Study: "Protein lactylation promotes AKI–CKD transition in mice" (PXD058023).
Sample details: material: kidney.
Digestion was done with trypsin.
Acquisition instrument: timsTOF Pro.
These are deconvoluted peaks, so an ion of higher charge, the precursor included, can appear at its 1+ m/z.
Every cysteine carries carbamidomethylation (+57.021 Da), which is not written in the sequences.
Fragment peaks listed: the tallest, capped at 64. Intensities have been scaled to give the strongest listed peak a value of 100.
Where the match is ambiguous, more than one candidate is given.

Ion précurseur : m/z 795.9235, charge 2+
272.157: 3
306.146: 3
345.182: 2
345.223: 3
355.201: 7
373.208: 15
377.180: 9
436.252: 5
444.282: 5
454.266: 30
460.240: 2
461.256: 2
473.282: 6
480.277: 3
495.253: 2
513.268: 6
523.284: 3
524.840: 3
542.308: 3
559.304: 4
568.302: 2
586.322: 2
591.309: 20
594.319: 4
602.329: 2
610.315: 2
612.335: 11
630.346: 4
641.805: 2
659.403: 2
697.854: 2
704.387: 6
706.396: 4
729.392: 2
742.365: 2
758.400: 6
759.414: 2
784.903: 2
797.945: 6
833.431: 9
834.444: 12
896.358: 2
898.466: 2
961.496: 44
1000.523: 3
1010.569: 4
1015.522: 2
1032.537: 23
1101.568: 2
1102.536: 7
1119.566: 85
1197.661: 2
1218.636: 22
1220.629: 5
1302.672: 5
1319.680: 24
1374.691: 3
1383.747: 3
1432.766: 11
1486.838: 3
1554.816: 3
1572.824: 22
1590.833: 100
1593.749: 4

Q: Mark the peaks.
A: 272.157 (b3), 355.201 (b4-H2O), 373.208 (b4), 377.180 (y3), 454.266 (b5-H2O), 559.304 (b6), 591.309 (y4), 612.335 (b7-H2O), 630.346 (b7), 704.387 (y5), 758.400 (b8), 833.431 (y6), 961.496 (y7), 1000.523 (b10), 1015.522 (y8-NH3), 1032.537 (y8), 1101.568 (y9-H2O), 1102.536 (y9-NH3), 1119.566 (y9), 1218.636 (y10), 1302.672 (y11-NH3), 1319.680 (y11), 1432.766 (y12), 1590.833 (precursor)

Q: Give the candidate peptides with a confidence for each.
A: GTITVSAQELK[hydroxyisobutyryl]DSR
Probability correct: 0.90
Not ruled out: none